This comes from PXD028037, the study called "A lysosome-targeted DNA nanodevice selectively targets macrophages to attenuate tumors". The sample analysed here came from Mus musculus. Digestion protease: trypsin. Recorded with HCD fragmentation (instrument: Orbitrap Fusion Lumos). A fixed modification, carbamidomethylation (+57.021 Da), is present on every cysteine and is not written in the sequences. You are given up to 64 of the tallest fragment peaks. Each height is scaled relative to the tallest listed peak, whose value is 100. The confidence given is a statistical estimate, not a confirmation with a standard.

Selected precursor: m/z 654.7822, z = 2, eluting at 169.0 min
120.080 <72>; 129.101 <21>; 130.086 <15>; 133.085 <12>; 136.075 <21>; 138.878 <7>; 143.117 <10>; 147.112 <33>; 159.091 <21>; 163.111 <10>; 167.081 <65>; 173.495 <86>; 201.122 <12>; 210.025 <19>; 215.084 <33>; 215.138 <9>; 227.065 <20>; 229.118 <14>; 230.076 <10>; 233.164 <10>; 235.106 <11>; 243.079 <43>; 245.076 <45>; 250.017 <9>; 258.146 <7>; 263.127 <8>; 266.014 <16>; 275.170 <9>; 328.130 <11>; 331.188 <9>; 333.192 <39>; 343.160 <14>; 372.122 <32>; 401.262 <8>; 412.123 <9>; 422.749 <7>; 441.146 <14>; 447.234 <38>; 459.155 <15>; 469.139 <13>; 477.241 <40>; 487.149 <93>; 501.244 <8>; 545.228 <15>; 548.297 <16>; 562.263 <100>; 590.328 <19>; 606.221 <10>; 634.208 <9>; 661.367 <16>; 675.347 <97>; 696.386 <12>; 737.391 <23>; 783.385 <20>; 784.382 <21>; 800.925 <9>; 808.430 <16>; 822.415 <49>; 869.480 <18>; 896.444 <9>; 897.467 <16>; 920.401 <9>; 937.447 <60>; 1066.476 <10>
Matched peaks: 120.08 imm F, 129.10 y1-H2O, 130.09 y1-NH3, 147.11 y1, 159.09 imm W, 201.12 int LD-CO, 215.08 a2, 227.07 int ED-H2O, 229.12 int LD, 230.08 int DN, 243.08 b2, 245.08 int ED, 333.19 y2, 343.16 int LDN, 372.12 b3, 447.23 y3, 459.16 a4, 469.14 b4-H2O, 487.15 b4, 545.23 y4-NH3, 562.26 y4, 606.22 a5, 634.21 b5, 675.35 y5, 822.42 y6, 920.40 y7-NH3, 937.45 y7, 1066.48 y8
Candidate peptides:
- (pyro)-QMEDFLDNWK: near certain, 99%
Calculated monoisotopic mass: 1307.5492 Da; Mass error: +0.5 ppm; Share of listed intensity explained: 61%; Cleavages seen: 8 of 9; Source protein: E3 ubiquitin-protein ligase RNF213 (Rnf213, E9Q555); Location: 1641-1650; Taxon: Mus musculus; Neutral mass: 1307.550 Da; Residues whose order the peaks leave open: Q1-M2
Likely co-fragmented peptide: FAGGDYTTTIEAFISASGR (3+), giving 477.24 y5, 590.33 y6, 737.39 y7, 808.43 y8